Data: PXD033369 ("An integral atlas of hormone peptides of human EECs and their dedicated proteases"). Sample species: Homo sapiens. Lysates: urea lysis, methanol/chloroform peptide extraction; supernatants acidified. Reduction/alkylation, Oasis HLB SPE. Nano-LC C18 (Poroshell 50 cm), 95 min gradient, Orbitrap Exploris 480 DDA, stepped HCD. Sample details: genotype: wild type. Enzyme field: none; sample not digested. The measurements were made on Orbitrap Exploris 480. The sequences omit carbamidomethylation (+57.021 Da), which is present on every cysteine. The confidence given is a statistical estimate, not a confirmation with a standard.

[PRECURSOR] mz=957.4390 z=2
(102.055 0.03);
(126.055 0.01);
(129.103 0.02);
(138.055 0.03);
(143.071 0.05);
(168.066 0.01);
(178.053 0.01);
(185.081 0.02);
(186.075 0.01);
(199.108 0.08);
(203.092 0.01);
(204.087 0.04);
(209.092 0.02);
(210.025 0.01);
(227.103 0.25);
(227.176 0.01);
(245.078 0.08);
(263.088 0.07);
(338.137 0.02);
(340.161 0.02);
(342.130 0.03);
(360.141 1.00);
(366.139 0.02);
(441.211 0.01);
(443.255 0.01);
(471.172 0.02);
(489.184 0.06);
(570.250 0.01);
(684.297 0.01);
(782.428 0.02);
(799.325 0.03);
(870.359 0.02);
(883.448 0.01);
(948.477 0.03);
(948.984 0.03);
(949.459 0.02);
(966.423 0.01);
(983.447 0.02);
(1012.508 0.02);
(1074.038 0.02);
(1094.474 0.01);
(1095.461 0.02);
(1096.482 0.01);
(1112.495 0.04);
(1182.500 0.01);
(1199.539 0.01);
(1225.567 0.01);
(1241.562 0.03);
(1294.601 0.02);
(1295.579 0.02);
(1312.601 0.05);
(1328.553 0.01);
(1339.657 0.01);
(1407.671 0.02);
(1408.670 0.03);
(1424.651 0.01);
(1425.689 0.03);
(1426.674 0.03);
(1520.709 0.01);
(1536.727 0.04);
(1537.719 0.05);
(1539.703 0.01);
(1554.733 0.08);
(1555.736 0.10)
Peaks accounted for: y2 +ED (263.088) | y3 +P (360.141) | y4 +E (489.184) | b2 +LL (227.176) | b4 +SE (443.255) | b8 (883.448) | b11 +END (1241.562) | b12 +A (1312.601) | b13 +L (1425.689) | b14 +E (1554.733) | y2-H2O (245.078) | y3-H2O (342.130) | y4-H2O (471.172) | b12-H2O (1294.601) | b12-NH3 (1295.579) | b13-H2O (1407.671) | b13-NH3 (1408.670) | b14-H2O (1536.727) | internal-EP-CO (199.108) | internal-EP-H2O (209.092) | internal-EP (227.103) | internal-PNQ (340.161) | internal-PNQT (441.211) | internal-PNQTE (570.250) | internal-PNQTEN (684.297) | immonium E (102.055) | b14-H2O isotope (1537.719) | b14 isotope (1555.736)
Proposed sequence: LLSEPNQTENDALEPED, probability 99%
Formula: C79H124N20O35; Theoretical neutral mass: 1912.8538 Da; Error: +5.0 ppm; Matched intensity: 76%; Observed mass: 1912.863 Da; Order taken from the database: S3-E4, P5-T8, E9-D11, E16-D17